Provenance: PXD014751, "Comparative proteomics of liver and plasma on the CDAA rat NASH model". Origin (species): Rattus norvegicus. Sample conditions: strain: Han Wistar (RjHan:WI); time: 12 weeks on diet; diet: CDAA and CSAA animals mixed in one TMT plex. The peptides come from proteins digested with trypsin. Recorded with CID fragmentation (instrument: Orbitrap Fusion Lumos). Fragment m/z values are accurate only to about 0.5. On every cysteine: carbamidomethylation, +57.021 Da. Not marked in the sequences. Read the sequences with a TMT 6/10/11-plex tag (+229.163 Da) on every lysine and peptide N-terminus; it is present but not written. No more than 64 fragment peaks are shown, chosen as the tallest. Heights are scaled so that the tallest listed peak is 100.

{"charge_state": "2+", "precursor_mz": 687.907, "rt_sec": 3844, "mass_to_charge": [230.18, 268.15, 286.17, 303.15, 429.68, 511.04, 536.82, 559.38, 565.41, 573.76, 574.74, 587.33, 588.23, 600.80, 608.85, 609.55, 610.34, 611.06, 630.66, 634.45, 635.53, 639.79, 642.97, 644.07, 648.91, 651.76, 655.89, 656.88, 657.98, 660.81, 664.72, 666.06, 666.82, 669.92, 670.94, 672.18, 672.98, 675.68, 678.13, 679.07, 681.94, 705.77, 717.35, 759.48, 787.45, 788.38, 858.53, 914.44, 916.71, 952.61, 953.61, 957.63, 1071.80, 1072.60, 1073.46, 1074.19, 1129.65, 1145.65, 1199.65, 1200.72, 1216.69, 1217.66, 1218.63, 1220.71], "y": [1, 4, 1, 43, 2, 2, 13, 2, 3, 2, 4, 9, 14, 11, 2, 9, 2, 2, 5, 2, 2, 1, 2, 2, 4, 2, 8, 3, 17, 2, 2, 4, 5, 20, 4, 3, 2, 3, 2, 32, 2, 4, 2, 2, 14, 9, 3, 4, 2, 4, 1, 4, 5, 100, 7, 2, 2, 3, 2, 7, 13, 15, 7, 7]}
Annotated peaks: y3 at 303.15; y6 at 588.23; y7 at 717.35; y8 at 788.38; b1 at 587.33; b3 at 787.45; b4 at 858.53; b5 at 957.63; b6 at 1072.60; b6(2+) at 536.82; b7 at 1129.65; b8 at 1200.72; b8(2+) at 600.80; a1 at 559.38; a3 at 759.48; precursor-H2O(2+) at 679.07; b6 isotope at 1073.46
Best match: KAEAVDGAR
ID confidence: secure, 99%
Next best: n/a
Formula: C53[13C]8H105N15[15N]2O18
Monoisotopic mass: 1373.8033 Da
Share of listed intensity explained: 58%
Bonds covered: 8 of 8
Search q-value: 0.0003
From protein: Gamma-butyrobetaine dioxygenase (Bbox1, Q9QZU7)
Protein's organism: Rattus norvegicus
Residues whose order the peaks leave open: none